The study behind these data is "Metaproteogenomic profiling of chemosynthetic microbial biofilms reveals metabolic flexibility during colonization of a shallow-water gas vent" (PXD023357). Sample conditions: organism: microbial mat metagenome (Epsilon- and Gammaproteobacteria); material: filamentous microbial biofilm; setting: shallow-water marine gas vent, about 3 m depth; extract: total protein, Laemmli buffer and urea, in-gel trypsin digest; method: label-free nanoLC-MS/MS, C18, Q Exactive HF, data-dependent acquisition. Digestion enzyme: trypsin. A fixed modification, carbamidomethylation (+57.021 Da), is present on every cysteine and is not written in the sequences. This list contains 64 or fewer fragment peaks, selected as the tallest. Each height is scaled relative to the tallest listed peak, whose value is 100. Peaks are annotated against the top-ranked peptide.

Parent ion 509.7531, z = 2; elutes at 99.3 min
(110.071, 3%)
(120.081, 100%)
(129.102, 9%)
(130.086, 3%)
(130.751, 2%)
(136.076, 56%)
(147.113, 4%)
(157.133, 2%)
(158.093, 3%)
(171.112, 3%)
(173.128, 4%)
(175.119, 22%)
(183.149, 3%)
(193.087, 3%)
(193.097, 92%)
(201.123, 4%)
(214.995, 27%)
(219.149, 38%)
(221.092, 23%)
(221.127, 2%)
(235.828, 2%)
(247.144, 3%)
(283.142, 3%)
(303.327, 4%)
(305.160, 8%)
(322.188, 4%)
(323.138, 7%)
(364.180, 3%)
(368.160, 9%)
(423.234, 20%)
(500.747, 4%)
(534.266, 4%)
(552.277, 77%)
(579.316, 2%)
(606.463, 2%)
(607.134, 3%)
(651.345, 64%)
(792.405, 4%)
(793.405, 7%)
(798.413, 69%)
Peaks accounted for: imm F (120.081) | a2 (193.097) | y4 (552.277) | y6 (798.413) | y5 (651.345) | imm Y (136.076) | int FV-28 (219.149) | b2 (221.092) | y1 (175.119) | y3 (423.234) | b3 (368.160) | y2-17 (305.160) | y4-18 (534.266) | p-18^2 (500.747) | y2 (322.188) | int FV (247.144) | y1-17 (158.093)
Match: GYFVETFR (prob. 99%)
Explained intensity: 85% | Cleavages seen: 6 of 7 | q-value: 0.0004 | Measured neutral mass: 1017.492 Da